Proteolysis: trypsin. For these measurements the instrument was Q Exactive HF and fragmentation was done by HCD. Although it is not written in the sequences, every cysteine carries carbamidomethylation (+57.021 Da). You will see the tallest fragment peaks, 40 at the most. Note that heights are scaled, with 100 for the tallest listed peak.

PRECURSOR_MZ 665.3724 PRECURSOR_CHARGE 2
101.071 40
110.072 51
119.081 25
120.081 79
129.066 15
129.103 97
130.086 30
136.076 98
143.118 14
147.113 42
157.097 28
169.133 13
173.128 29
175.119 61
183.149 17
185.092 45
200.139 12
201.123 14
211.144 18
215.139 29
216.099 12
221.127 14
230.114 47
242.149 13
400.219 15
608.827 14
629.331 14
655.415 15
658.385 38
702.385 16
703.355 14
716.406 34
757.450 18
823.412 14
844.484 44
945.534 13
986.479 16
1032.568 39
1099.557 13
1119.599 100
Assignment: LPSSTSVLQLER (confidence 0.99)
Mods: none
Intensity explained: 33%
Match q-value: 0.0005
Peak assignments: imm. Q 101.07 | y1 175.12 | a2 183.15 | b2 211.14 | y3-NH3 400.22 | y11++ 608.83 | y5 658.39 | y6 757.45 | y7 844.48 | y8 945.53 | y9 1032.57 | y10 1119.60